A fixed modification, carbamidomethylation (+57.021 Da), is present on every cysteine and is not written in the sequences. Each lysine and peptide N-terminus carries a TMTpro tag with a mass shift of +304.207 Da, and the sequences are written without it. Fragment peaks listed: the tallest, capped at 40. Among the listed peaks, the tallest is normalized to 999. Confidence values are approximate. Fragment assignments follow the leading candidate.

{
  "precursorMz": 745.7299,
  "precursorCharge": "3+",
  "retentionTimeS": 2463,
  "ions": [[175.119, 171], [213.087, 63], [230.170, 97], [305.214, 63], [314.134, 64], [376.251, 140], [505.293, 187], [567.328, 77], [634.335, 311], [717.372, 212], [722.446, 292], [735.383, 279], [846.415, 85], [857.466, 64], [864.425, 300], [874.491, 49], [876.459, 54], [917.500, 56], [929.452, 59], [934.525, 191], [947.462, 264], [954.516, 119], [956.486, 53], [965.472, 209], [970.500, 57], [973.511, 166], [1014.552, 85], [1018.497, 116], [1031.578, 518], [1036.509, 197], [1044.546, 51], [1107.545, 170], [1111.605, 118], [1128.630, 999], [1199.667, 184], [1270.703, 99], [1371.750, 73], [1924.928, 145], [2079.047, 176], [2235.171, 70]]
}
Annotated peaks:
* 175.119 = y1 +R
* 722.446 = y3 +KD
* 934.525 = y5 +PD
* 1031.578 = y6 +P
* 1128.630 = y7 +P
* 1199.667 = y8 +A
* 1270.703 = y9 +A
* 1371.750 = y10 +T
* 376.251 = b1 +A
* 505.293 = b2 +E
* 634.335 = b3 +E
* 735.383 = b4 +T
* 864.425 = b5 +E
* 965.472 = b6 +T
* 1036.509 = b7 +A
* 1107.545 = b8 +A
* 973.511 = b13^2
* 917.500 = y5-NH3
* 1014.552 = y6-NH3
* 1111.605 = y7-NH3
* 717.372 = b4-H2O
* 846.415 = b5-H2O
* 947.462 = b6-H2O
* 1018.497 = b7-H2O
* 2235.171 = prec
* 213.087 = int PD
* 857.466 = int PPDKD
* 954.516 = int PPPDKD
* 305.214 = whole tag
Likeliest peptide: AEETETAAPPPDKDR - very strong, 99%
Modifications: only the fixed ones | Elemental formula: C83[13C]14H157N21[15N]4O34 | Share of listed intensity explained: 87% | Bond coverage: 13 of 14 | Protein's organism: Mus musculus | Residues the ladder does not order: P11-D12

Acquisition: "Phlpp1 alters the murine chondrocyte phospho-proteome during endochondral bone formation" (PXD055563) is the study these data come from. Taxon: Mus musculus. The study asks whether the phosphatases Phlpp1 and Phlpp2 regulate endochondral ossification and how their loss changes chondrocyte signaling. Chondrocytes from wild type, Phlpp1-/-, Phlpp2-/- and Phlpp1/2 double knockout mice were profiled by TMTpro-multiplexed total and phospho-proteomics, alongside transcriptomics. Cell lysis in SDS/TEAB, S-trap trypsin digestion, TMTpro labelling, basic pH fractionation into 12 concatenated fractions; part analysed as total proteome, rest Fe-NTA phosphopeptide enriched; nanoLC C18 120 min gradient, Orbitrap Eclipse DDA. The sample: material: chondrocytes; extract: total protein (unenriched); fraction: 10. The digesting enzyme was trypsin.